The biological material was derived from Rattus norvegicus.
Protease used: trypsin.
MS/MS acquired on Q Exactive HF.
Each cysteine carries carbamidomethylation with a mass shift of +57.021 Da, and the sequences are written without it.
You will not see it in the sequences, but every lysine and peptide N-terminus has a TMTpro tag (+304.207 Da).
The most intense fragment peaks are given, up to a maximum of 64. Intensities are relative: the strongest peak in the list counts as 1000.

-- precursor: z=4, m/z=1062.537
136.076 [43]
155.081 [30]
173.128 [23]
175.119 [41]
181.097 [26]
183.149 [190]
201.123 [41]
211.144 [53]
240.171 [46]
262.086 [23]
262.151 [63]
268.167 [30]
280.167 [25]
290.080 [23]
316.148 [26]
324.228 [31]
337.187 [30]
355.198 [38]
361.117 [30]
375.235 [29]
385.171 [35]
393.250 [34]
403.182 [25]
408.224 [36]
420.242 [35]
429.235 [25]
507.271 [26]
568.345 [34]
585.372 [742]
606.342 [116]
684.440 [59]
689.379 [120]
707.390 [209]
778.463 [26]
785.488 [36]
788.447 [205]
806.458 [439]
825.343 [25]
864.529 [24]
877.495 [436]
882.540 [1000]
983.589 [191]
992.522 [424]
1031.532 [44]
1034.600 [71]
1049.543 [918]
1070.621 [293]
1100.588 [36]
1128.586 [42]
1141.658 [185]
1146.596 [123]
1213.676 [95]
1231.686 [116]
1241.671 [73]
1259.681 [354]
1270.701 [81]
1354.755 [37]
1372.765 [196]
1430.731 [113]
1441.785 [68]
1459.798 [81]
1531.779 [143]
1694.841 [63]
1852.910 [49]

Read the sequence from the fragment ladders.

Converting the precursor at m/z 1062.537 (4+) to neutral mass gives 4246.119 Da.

y fragments, read from the C-terminus, starting with one water and one proton (19.018):
y1 175.119: +156.101 = R
y2 262.151: +87.032 = S
y3 375.235: +113.084 = L/I
y5 585.372: +210.137 = a gap that may be L/I + P (this step gives no order)
y6 684.440: +99.068 = V
y7 785.488: +101.048 = T
y8 882.540: +97.052 = P
y9 983.589: +101.049 = T
y10 1070.621: +87.032 = S
y11 1141.658: +71.037 = A
y12 1270.701: +129.043 = E
y13 1430.731: +160.030 = C(+57.02)
y14 1531.779: +101.048 = T
y15 1694.841: +163.062 = Y
y17 1852.910: +158.069 = a gap that may be A + S, or G + T (this step gives no order)
From the end of the y ladder to the whole peptide (MH+): 2394.22 = an unread stretch

Reading the b ions from the N-terminus, with a proton (1.007) as the start:
b1 420.242: +419.235 = D with the terminal +304.21
b2 507.271: +87.029 = S
b3 606.342: +99.071 = V
b4 707.390: +101.048 = T
b5 806.458: +99.068 = V
b6 877.495: +71.037 = A
b7 992.522: +115.027 = D
b8 1049.543: +57.021 = G
b9 1146.596: +97.053 = P
b10 1259.681: +113.085 = L/I
b11 1372.765: +113.084 = L/I
b12 1459.798: +87.033 = S

Between the cleavages of b 1459.798 and y 1852.910, by the precursor mass: 935.43 = an unread stretch

Together the steps give DSVTVADGPLLS(935.43 Da)(158.069 Da)YTCEASTPTV(210.137 Da)LSR, with each open stretch written as its mass. I and L are not distinguished.

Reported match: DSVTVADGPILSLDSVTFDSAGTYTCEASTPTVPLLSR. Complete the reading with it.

- LDSVTFDSA: calculated 935.424, observed 935.43
- GT: calculated 158.069, observed 158.069
- PL: calculated 210.137, observed 210.137
Peptide mass: 4246.116 Da (calculated).

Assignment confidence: 99%
Interpreted peaks: 175.119 (y1); 262.151 (y2); 375.235 (y3); 585.372 (y5); 684.440 (y6); 785.488 (y7); 393.250 (y7++); 882.540 (y8); 983.589 (y9); 1070.621 (y10); 1141.658 (y11); 1270.701 (y12); 1430.731 (y13); 1531.779 (y14); 1694.841 (y15); 1852.910 (y17); 420.242 (b1); 507.271 (b2); 606.342 (b3); 707.390 (b4); 806.458 (b5); 877.495 (b6); 992.522 (b7); 1049.543 (b8); 1146.596 (b9); 1259.681 (b10); 1372.765 (b11); 1459.798 (b12); 568.345 (y5-NH3); 864.529 (y8-H2O); 689.379 (b4-H2O); 788.447 (b5-H2O); 1031.532 (b8-H2O); 1128.586 (b9-H2O); 1241.671 (b10-H2O); 1354.755 (b11-H2O); 1441.785 (b12-H2O); 778.463 (a5); 1231.686 (a10); 155.081 (int. GP); 173.128 (int. VT-CO); 183.149 (int. PI-CO); 201.123 (int. VT); 211.144 (int. PI); 262.086 (int. TC); 268.167 (int. GPI); 290.080 (int. CE); 316.148 (int. SLD); 324.228 (int. PIL); 361.117 (int. CEA); 403.182 (int. SLDS); 429.235 (int. LSLD); 136.076 (immonium Y)